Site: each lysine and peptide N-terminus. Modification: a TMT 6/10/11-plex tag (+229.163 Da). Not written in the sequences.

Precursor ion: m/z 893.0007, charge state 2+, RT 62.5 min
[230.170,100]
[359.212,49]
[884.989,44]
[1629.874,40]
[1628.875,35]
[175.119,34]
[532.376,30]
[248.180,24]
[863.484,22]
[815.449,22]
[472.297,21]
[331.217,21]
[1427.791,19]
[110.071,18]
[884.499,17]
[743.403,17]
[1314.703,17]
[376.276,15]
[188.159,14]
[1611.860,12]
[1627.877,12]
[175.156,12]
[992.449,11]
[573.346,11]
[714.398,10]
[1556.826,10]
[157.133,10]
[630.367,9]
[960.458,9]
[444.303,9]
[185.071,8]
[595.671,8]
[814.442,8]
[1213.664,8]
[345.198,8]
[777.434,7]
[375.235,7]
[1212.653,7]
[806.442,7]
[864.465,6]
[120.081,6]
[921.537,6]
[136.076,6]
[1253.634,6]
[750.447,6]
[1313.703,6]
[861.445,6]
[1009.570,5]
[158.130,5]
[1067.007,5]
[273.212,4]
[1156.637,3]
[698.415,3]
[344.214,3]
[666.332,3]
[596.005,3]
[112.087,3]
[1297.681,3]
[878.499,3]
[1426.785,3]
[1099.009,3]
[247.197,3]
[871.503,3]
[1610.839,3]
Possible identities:
1) EITGFSPYEKR 0.99
PTMs: only the fixed ones | Precursor mass error: -0.3 ppm | Intensity explained: 41% | From protein: 60S ribosomal protein L36 (PF3D7_1109900, Q8I713) | Residues: 50-60 | Organism: Plasmodium falciparum | Order not shown by the fragments: P7-E9
Peak annotations: y1 (175.119) | y2 (532.376) | y5 (921.537) | y8 (1212.653) | y9 (1313.703) | y10 (1426.785) | b1 (359.212) | b2 (472.297) | b3 (573.346) | b4 (630.367) | b5 (777.434) | b6 (864.465) | b9 (1253.634) | a1 (331.217) | a2 (444.303) | imm. R-NH3 (112.087) | imm. F (120.081) | imm. Y (136.076) | tag ion (230.170) | y8 isotope (1213.664)

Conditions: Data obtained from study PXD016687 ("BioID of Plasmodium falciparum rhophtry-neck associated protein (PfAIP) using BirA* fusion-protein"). Sample: Plasmodium falciparum. Recorded for this sample: material: schizont-infected erythrocytes; genotype: PfAIP-2xFKBP-GFP with mCherry-FRB-BirA* ligase; extract: streptavidin enrichment of biotinylated proteins; method: TMT labelling, nanoLC-MS/MS Q Exactive Plus, positive DDA; mixed samples: rapalog-treated and untreated. Digestion enzyme: trypsin.